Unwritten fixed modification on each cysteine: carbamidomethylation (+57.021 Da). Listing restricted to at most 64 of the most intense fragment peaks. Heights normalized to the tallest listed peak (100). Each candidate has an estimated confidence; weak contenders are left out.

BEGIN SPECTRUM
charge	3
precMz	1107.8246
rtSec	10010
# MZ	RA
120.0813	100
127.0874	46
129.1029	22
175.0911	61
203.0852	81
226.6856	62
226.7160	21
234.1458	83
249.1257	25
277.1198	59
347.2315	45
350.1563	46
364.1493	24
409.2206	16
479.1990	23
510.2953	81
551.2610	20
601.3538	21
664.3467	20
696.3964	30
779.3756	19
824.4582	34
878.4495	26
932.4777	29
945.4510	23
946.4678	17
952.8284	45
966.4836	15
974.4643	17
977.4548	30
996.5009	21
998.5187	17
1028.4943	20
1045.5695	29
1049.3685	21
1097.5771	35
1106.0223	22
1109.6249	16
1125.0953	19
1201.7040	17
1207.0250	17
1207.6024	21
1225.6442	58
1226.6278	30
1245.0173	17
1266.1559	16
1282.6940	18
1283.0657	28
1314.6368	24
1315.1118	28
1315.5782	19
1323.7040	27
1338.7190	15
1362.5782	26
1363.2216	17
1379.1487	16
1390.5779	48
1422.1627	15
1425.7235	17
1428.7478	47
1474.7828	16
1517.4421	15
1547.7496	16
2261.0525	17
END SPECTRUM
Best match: AMFESQSEDELTPFDM(+15.99)SIQCIQSVYISK, carrying a sodium ion in place of a proton (+21.982 Da) at an undetermined site 40%; alternatively another sequence or form 60%
Precursor neutral mass: 3320.452 Da
Identified fragments: 120.0813 = Imm-F, 234.1458 = y2, 510.2953 = y4, 203.0852 = b2, 175.0911 = a2, 277.1198 = internal-FE, 1225.6442 = y10, 350.1563 = b3, 347.2315 = y3, 1097.5771 = y9, 824.4582 = y7, 696.3964 = y6, 977.4548 = y16++, 249.1257 = internal-FE-CO, 479.1990 = b4, 129.1029 = y1-H2O, 1422.1627 = y24++, 1338.7190 = y11

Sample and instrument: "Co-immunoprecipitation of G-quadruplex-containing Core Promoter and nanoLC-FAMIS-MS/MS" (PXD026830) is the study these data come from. Material from Homo sapiens was analysed. Recorded for this sample: strain: HEK293T; material: nuclear extract; extract: pull-down with biotinylated G4-containing core promoter DNA; treatment: vehicle (DMSO). Protein cleavage by trypsin. How were the spectra acquired? On Orbitrap Exploris 480, using HCD.